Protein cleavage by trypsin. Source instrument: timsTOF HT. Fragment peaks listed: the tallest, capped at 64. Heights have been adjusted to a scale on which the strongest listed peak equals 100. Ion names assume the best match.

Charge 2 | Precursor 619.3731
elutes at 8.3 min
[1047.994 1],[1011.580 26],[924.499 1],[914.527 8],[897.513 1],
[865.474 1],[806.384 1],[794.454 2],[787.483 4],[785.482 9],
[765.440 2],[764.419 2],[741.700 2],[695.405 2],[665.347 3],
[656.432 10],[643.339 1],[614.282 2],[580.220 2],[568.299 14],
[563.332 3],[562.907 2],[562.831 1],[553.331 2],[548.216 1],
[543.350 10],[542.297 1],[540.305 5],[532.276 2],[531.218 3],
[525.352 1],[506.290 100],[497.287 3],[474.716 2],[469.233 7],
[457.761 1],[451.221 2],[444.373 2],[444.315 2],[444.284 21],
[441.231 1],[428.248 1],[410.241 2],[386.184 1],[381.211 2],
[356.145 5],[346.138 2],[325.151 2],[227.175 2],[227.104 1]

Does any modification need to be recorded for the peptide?
No modification to report.

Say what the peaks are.
mz,ion
444.284,y4
543.350,y5
656.432,y6
785.482,y7
914.527,y8
457.761,y8^2+
1011.580,y9
506.290,y9^2+
562.831,y10^2+
227.175,b2
695.405,b6
794.454,b7
497.287,y9-H2O^2+
227.104,internal-PE
356.145,internal-PEE
469.233,internal-LPEE
568.299,internal-PEELV
665.347,internal-PEELVP

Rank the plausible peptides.
ILPEELVPVTK
Probability: 99%

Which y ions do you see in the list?
y4, y5, y6, y7, y8, y9 and y10.

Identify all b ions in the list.
b2, b6 and b7.

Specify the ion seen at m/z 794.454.
The ion observed at m/z 794.454 is b7. It represents the first 7 residues (ILPEELV), charge 1+.